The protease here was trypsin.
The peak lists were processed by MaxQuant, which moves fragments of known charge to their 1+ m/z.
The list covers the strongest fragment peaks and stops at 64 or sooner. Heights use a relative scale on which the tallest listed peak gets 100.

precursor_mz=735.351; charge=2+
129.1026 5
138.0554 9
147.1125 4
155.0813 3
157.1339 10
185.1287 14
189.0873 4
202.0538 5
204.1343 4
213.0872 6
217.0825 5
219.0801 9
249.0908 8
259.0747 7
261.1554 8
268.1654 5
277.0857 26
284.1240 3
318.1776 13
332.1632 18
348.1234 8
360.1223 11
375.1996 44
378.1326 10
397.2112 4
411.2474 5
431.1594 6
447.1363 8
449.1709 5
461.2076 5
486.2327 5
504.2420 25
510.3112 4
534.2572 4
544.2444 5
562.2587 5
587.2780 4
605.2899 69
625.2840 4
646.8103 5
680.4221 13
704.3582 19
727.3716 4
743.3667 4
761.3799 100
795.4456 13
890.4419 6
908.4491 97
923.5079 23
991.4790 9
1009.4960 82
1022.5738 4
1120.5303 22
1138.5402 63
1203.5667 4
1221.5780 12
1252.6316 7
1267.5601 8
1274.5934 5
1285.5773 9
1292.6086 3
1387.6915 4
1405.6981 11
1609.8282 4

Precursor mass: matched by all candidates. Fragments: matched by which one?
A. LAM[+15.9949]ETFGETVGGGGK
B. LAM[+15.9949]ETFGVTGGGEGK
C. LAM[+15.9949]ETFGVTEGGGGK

Answer: C

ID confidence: confident
Marked peaks: y1-H2O (129.1026), y1 (147.1125), a2 (157.1339), b2 (185.1287), y2 (204.1343), internal AM[+15.9949] (219.0801), internal M[+15.9949]E-CO (249.0908), internal M[+15.9949]E-H2O (259.0747), y3 (261.1554), b3-CH4SO (268.1654), internal M[+15.9949]E (277.0857), y4 (318.1776), b3 (332.1632), internal AM[+15.9949]E (348.1234), internal M[+15.9949]ET-H2O (360.1223), y5 (375.1996), internal M[+15.9949]ET (378.1326), b4-CH4SO (397.2112), internal AM[+15.9949]ET (449.1709), b4 (461.2076), y6-H2O (486.2327), y6 (504.2420), a5 (534.2572), b5-H2O (544.2444), b5 (562.2587), y7-H2O (587.2780), y7 (605.2899), y8 (704.3582), y9-H2O (743.3667), y9 (761.3799), y10-H2O (890.4419), y10 (908.4491), y11-H2O (991.4790), y11 (1009.4960), y12-H2O (1120.5303), y12 (1138.5402), y13-CH4SO (1221.5780), y13-H2O (1267.5601), y13 (1285.5773), y14-CH4SO (1292.6086)